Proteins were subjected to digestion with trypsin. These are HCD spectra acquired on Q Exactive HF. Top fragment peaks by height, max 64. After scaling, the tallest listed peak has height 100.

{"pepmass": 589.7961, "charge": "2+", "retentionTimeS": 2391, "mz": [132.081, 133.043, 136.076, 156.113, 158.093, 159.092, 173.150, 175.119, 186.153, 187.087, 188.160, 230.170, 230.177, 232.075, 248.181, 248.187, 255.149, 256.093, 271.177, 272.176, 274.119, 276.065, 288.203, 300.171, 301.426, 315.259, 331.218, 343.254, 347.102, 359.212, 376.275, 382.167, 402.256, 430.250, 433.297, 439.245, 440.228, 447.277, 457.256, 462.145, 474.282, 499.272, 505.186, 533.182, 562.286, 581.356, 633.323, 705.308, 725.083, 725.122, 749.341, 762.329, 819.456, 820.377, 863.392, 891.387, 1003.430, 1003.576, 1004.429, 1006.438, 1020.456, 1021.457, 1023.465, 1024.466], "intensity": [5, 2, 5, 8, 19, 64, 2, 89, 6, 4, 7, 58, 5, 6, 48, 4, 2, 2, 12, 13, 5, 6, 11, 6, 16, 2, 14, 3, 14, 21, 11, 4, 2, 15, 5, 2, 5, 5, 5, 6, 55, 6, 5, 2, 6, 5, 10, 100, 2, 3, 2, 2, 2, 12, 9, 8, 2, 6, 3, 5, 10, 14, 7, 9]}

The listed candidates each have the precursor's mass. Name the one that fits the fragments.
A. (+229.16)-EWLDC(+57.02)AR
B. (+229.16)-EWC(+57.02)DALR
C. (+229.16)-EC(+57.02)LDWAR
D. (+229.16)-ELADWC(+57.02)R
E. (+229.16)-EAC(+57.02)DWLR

Answer: E

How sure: 99%
Interpreted peaks: 175.119 [y1 +R]; 288.203 [y2 +L]; 474.282 [y3 +W]; 749.341 [y5 +C(+57.02)D]; 820.377 [y6 +A]; 359.212 [b1 +(+229.16)-E]; 430.250 [b2 +A]; 705.308 [b4 +C(+57.02)D]; 891.387 [b5 +W]; 158.093 [y1-NH3]; 271.177 [y2-NH3]; 457.256 [y3-NH3]; 331.218 [a1]; 402.256 [a2]; 562.286 [a3]; 863.392 [a5]; 232.075 [AC(+57.02) internal]; 272.176 [WL-CO internal]; 276.065 [C(+57.02)D internal]; 300.171 [WL internal]; 347.102 [AC(+57.02)D internal]; 462.145 [C(+57.02)DW internal]; 533.182 [AC(+57.02)DW internal]; 133.043 [C(cam) immonium]; 159.092 [W immonium]; 230.170 [cleaved tag]